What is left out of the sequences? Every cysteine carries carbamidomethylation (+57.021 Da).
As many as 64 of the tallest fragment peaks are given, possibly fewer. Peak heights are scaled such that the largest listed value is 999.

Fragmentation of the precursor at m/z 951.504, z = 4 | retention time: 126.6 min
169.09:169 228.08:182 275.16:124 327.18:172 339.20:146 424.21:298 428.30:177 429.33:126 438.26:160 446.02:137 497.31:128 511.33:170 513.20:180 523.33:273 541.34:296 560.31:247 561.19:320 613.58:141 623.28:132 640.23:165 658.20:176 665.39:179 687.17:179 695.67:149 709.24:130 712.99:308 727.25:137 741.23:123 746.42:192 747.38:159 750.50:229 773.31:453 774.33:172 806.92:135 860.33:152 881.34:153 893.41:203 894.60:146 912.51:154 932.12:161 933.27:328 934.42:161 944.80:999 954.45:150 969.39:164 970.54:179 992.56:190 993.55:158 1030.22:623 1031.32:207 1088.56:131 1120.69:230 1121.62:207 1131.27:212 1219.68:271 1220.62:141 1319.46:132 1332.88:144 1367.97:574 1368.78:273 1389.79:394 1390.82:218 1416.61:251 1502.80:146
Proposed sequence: TGSVTIVGAVSPPGGDFSDPVTSATLGIVQVFWGLDKK
How sure: 0.99
Modified residues: none
Chemical formula: C173H272N42O54
Monoisotopic mass: 3801.9829 Da
Share of listed intensity explained: 52%
Cleavages seen: 16 of 37
Neutral mass: 3801.987 Da
Order taken from the database: T1-S11, G14-F17, S18-D19, P20-V21, T22-T25, G34-D36
Marked peaks:
169.09 169 n/a
228.08 182 b3-H2O+
275.16 124 y2+
327.18 172 b4-H2O+
339.20 146 n/a
424.21 298 n/a
428.30 177 b5-H2O+
429.33 126 n/a
438.26 160 n/a
446.02 137 n/a
497.31 128 n/a
511.33 170 n/a
513.20 180 n/a
523.33 273 n/a
541.34 296 b6-H2O+
560.31 247 y5+
561.19 320 y9++
613.58 141 n/a
623.28 132 n/a
640.23 165 n/a
658.20 176 n/a
665.39 179 n/a
687.17 179 n/a
695.67 149 y12++
709.24 130 n/a
712.99 308 n/a
727.25 137 n/a
741.23 123 n/a
746.42 192 y6+
747.38 159 n/a
750.50 229 n/a
773.31 453 n/a
774.33 172 n/a
806.92 135 n/a
860.33 152 n/a
881.34 153 n/a
893.41 203 y7+
894.60 146 y7+ 13C
912.51 154 b20-H2O++ or y26+++
932.12 161 y17++
933.27 328 n/a
934.42 161 n/a
944.80 999 y27+++
954.45 150 b11-H2O+
969.39 164 n/a
970.54 179 n/a
992.56 190 y8+
993.55 158 n/a
1030.22 623 y19++
1031.32 207 n/a
1088.56 131 n/a
1120.69 230 y9+
1121.62 207 n/a
1131.27 212 y21++
1219.68 271 y10+
1220.62 141 y10+ 13C
1319.46 132 y25++
1332.88 144 y11+
1367.97 574 y26++
1368.78 273 n/a
1389.79 394 y12+
1390.82 218 y12+ 13C
1416.61 251 y27++
1502.80 146 y13+

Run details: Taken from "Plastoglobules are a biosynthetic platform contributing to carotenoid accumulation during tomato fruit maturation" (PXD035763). Source species: Solanum lycopersicum. Plastoglobules isolated by sucrose gradient flotation, acetone precipitated, miST digestion with LysC/trypsin, SCX cleanup, nanoLC-MS/MS on Orbitrap Exploris 480. Experimental condition: strain: Micro-Tom; material: fruit plastoglobules. The digest was prepared with trypsin. Mass spectrometer used: Orbitrap Exploris 480. Fragment tolerance: 0.5 m/z.